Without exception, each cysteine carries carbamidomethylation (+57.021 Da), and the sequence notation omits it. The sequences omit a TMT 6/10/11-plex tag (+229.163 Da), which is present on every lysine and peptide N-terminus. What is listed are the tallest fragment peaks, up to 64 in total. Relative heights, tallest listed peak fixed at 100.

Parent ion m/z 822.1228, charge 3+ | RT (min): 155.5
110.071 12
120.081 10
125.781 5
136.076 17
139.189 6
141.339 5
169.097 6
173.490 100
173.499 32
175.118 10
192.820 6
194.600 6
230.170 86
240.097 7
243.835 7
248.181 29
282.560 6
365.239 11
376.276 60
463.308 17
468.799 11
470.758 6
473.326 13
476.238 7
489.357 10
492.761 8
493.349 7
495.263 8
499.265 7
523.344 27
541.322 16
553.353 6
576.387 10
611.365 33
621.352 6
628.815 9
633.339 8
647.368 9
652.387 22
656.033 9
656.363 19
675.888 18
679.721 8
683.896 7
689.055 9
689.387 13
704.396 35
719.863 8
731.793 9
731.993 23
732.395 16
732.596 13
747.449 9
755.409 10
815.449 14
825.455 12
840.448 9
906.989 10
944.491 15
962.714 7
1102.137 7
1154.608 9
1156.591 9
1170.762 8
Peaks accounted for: [(376.276, "y1 +K"), (523.344, "y2 +F"), (652.387, "y3 +E"), (815.449, "y4 +Y"), (944.491, "y5 +E"), (468.799, "b4²⁺"), (611.365, "b7²⁺ +GLD"), (675.888, "b8²⁺ +E"), (704.396, "b9²⁺ +G"), (825.455, "b11²⁺ +LE"), (906.989, "b12²⁺ +Y"), (120.081, "immonium F"), (136.076, "immonium Y"), (230.170, "tag ion")]
Candidate peptides:
1. FKTTGLDEGLEYEFK, very high
Mods: only the fixed ones
Share of listed intensity explained: 38%
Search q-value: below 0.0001
Order not fixed by the main ion series: F1-T4, G5-D7

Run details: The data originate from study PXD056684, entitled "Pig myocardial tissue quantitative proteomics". The sample derives from Sus scrofa domesticus. Conditions of this sample: strain: Large White; material: myocardial tissue. The digesting enzyme was trypsin. Recorded with HCD fragmentation (instrument: Orbitrap Fusion).